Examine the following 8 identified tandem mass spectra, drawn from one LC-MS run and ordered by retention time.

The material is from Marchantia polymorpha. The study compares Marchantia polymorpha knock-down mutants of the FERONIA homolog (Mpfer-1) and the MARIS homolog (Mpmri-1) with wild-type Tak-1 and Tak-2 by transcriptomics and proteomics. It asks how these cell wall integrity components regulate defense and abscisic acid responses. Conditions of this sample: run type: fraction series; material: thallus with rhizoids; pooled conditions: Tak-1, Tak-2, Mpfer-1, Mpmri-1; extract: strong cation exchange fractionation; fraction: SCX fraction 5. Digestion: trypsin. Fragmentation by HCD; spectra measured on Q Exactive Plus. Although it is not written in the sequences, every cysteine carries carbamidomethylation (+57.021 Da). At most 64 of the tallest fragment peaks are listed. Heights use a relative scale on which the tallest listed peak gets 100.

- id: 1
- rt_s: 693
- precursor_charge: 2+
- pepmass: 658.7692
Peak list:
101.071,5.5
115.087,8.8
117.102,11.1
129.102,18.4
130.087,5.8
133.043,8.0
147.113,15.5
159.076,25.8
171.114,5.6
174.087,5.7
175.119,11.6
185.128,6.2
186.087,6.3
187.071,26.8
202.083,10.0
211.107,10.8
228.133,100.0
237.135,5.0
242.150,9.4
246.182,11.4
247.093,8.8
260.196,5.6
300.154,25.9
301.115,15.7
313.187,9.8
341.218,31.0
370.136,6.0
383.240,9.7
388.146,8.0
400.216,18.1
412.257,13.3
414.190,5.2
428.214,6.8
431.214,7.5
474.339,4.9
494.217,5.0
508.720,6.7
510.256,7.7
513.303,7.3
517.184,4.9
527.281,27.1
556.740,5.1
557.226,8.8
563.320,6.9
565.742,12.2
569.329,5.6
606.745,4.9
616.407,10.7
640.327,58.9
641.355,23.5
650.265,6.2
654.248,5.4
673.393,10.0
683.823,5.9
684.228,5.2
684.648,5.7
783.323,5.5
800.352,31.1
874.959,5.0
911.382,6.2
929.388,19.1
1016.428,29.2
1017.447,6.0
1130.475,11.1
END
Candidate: DANSECPCHVK
ID confidence: 0.99
Modifications: only the fixed ones; Elemental formula: C51H81N17O20S2; Stretches of unproven order: D1-A2, P7-C8
Peak labels:
129.102,y1-H2O
130.087,y1-NH3
133.043,imm(C(cam))
147.113,y1
159.076,a2
187.071,b2
246.182,y2
301.115,b3
370.136,b4-H2O
383.240,y3
388.146,b4
494.217,internal PCHV
508.720,y8++
517.184,b5
556.740,y9-H2O++
557.226,y9-NH3++
565.742,y9++
640.327,y5
650.265,precursor-NH3++
783.323,y6-NH3
800.352,y6
911.382,y7-H2O
929.388,y7
1016.428,y8
1130.475,y9

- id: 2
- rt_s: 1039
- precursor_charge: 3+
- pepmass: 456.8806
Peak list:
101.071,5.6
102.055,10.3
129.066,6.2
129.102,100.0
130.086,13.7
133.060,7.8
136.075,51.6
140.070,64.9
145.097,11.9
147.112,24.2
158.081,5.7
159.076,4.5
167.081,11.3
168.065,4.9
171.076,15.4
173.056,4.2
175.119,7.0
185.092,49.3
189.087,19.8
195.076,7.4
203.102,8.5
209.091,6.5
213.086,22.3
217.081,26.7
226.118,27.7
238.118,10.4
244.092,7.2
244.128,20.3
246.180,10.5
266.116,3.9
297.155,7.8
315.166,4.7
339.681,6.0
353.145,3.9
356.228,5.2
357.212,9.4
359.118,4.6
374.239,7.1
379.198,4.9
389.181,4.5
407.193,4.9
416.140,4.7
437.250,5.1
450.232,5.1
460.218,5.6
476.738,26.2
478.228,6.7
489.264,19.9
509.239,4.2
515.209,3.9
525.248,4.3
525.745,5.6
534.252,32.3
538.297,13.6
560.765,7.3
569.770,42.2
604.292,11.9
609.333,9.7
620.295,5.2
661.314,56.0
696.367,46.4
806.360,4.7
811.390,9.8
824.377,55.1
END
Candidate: ETADKYGDDQVK
ID confidence: 0.99
Modifications: none; Elemental formula: C57H89N15O24; Stretches of unproven order: none
Peak labels:
101.071,imm(Q)
102.055,a1
129.102,y1-H2O
130.086,y1-NH3
136.075,imm(Y)
147.112,y1
173.056,internal GD
203.102,a2
213.086,b2-H2O
244.092,internal DQ
244.128,internal DK
246.180,y2
315.166,internal ADK
356.228,y3-H2O
357.212,y3-NH3
359.118,internal DDQ
374.239,y3
407.193,internal DKY
416.140,internal GDDQ
476.738,y8++
478.228,internal ADKY
489.264,y4
525.248,y9-H2O++
525.745,y9-H2O++ iso1
534.252,y9++
560.765,y10-H2O++
569.770,y10++
604.292,y5
620.295,y11++
661.314,y6
806.360,y7-H2O
824.377,y7
Probable co-eluting peptide: TDSATYVR [z=2] - y1 175.119, b2 217.081, y3 437.250, y4 538.297, y5 609.333, y6 696.367, y7 811.390

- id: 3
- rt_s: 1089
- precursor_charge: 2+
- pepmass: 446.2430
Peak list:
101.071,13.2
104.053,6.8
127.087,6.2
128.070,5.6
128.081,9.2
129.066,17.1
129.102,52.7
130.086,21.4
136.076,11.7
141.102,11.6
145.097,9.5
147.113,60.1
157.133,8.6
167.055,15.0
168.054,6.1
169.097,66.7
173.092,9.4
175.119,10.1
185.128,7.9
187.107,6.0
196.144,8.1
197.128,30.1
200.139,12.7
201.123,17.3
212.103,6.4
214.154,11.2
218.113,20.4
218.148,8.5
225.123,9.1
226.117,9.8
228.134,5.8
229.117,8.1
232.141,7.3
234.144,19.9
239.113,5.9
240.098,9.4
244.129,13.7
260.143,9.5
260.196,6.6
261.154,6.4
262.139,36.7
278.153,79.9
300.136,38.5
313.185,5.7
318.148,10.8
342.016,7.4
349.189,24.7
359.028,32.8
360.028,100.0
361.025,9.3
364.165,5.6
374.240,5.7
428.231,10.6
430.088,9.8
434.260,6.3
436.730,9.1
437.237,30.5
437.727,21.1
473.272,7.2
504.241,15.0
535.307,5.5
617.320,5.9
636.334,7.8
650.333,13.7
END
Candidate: QLDTTVSK
ID confidence: 0.99
Modifications: none; Elemental formula: C37H66N10O15; Stretches of unproven order: Q1-L2, T5-V6
Peak labels:
101.071,a1
129.102,y1-H2O
130.086,y1-NH3
147.113,y1
214.154,a2
225.123,b2-NH3
234.144,y2
434.260,y4
437.237,precursor-H2O++
437.727,precursor-NH3++
535.307,y5
650.333,y6

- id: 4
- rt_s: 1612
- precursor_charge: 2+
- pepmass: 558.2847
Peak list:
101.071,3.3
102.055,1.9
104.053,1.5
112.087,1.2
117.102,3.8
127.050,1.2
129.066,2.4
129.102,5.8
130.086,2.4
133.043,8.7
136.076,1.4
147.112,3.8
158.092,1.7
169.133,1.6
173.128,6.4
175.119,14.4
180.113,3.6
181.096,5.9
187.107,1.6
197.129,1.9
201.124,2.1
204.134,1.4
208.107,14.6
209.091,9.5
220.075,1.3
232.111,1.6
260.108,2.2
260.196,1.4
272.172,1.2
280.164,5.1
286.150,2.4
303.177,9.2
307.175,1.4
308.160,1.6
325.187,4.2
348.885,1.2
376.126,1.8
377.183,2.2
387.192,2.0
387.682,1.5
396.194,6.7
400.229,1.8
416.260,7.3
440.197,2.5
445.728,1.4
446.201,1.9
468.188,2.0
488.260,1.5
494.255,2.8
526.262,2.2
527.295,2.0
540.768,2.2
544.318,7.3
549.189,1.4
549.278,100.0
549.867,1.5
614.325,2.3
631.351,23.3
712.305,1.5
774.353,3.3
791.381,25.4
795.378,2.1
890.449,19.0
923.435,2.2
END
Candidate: QPVCSQLQR
ID confidence: 0.99
Modifications: only the fixed ones; Elemental formula: C45H78N16O15S; Stretches of unproven order: none
Peak labels:
101.071,a1
112.087,imm(R-NH3)
133.043,imm(C(cam))
158.092,y1-NH3
169.133,internal PV-CO
175.119,y1
197.129,internal PV
208.107,b2-H2O
209.091,b2-NH3
232.111,internal VC-CO
260.108,internal VC
286.150,y2-NH3
303.177,y2
307.175,b3-H2O
308.160,b3-NH3
325.187,b3
376.126,internal CSQ
387.192,y6-H2O++
387.682,y6-NH3++
396.194,y6++
416.260,y3
445.728,y7++
468.188,b4-NH3
494.255,y8++
527.295,y4-NH3
544.318,y4
549.278,precursor-H2O++
614.325,y5-NH3
631.351,y5
774.353,y6-NH3
791.381,y6
795.378,b7-H2O
890.449,y7
923.435,b8-H2O

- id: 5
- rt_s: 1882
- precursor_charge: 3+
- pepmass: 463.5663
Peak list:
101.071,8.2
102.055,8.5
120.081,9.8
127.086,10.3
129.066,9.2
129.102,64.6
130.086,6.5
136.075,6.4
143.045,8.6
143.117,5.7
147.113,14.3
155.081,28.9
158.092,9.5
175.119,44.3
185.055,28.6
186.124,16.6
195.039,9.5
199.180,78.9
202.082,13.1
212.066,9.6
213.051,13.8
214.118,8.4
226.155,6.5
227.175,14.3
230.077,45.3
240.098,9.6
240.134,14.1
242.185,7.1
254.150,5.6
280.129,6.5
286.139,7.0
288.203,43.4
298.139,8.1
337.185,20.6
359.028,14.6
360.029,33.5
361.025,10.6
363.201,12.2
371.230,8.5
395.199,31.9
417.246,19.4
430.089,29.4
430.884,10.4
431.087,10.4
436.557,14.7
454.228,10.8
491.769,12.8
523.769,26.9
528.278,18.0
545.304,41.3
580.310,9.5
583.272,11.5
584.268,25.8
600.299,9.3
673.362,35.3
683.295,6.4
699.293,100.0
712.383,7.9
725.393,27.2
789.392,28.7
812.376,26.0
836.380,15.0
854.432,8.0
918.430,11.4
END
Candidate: DNIKEPM(+15.99)QEIR
ID confidence: 0.99
Modifications: oxidation on M7; Elemental formula: C57H97N17O21S; Stretches of unproven order: D1-N2, P6-M7
Peak labels:
101.071,imm(Q)
102.055,imm(E)
158.092,y1-NH3
175.119,y1
202.082,a2
212.066,b2-H2O
213.051,b2-NH3
230.077,b2
288.203,y2
363.201,y6-CH4SO++
371.230,internal IKE
395.199,y6++
417.246,y3
454.228,b4-NH3
491.769,y8-CH4SO++
523.769,y8++
528.278,y4-NH3
545.304,y4
580.310,y9++
583.272,b5-NH3
600.299,b5
725.393,y6-CH4SO
789.392,y6
854.432,y7-CH4SO
918.430,y7

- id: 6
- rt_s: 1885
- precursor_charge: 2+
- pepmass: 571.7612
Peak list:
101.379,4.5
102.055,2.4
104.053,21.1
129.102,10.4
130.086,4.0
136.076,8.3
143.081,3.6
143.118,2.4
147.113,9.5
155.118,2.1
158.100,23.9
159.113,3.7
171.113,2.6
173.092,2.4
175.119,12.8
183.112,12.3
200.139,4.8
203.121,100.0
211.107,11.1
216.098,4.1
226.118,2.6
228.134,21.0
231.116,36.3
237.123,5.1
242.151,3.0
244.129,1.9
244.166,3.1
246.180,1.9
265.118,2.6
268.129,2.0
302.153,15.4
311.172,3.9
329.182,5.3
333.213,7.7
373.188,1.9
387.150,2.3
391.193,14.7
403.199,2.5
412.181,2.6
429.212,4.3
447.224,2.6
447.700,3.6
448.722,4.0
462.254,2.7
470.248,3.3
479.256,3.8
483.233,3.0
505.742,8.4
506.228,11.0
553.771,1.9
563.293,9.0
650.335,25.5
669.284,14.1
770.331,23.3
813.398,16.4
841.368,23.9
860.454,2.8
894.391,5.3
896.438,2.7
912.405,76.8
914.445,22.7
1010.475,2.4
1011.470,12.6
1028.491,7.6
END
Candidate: MVAATYDSER
ID confidence: 0.99
Modifications: none; Elemental formula: C47H75N13O18S; Stretches of unproven order: Y6-D7, S8-E9
Peak labels:
102.055,imm(E)
104.053,imm(M)
136.076,imm(Y)
143.081,internal AA
143.118,internal VA-CO
171.113,internal VA
173.092,internal AT
175.119,y1
203.121,a2
226.118,internal AAT-H2O
231.116,b2
237.123,internal TY-CO
242.151,internal VAA
244.129,internal AAT
265.118,internal TY
302.153,b3
373.188,b4
391.193,y3
412.181,y7-H2O++
447.700,y8-H2O++
669.284,y5
770.331,y6
841.368,y7
894.391,y8-H2O
912.405,y8
1011.470,y9

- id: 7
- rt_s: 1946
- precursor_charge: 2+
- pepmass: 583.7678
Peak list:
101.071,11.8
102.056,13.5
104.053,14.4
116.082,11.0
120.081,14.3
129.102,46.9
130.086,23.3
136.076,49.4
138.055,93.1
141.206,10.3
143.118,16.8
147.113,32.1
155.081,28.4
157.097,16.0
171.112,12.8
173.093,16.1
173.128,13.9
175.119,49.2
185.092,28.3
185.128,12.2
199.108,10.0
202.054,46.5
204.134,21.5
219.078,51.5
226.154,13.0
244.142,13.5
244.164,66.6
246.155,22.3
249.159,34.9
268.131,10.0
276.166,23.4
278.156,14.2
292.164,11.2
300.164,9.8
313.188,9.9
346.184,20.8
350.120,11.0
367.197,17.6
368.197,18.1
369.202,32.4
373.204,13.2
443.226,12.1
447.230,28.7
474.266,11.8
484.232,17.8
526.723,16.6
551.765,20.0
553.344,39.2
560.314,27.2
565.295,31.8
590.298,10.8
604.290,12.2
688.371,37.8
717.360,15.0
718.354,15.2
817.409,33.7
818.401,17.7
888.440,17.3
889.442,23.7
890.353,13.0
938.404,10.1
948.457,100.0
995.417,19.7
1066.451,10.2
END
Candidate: AM(+15.99)MEQLTGNR
ID confidence: 0.99
Modifications: oxidation on M2; Elemental formula: C45H79N15O17S2; Stretches of unproven order: A1-M2, G8-N9
Peak labels:
101.071,imm(Q)
102.056,imm(E)
104.053,imm(M)
155.081,b2-CH4SO
175.119,y1
219.078,b2
346.184,y3
350.120,b3
447.230,y4
551.765,precursor-CH4SO++
560.314,y5
688.371,y6
817.409,y7
948.457,y8

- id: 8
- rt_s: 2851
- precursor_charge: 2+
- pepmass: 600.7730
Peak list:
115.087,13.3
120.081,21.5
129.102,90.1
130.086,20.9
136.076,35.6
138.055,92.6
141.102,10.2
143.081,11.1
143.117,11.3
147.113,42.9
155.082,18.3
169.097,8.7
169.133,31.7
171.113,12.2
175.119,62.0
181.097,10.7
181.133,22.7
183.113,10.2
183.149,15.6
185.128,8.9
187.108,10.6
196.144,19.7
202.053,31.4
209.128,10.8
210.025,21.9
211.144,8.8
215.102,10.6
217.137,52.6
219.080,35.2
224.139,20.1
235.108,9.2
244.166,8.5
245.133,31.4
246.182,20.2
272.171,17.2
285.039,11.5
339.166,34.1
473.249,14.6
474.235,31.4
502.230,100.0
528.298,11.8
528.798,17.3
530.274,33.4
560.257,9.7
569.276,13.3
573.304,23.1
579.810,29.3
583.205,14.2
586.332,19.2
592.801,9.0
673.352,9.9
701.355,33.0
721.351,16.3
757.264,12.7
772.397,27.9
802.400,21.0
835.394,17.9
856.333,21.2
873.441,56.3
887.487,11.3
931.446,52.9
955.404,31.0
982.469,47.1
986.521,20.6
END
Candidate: AM(+15.99)FNTCVDVK
ID confidence: 0.90
Modifications: oxidation on M2; Elemental formula: C50H81N13O17S2; Stretches of unproven order: A1-M2, T5-D8
Peak labels:
120.081,imm(F)
129.102,y1-H2O
130.086,y1-NH3
147.113,y1
155.082,b2-CH4SO
219.080,b2
246.182,y2
721.351,y6
835.394,y7
982.469,y8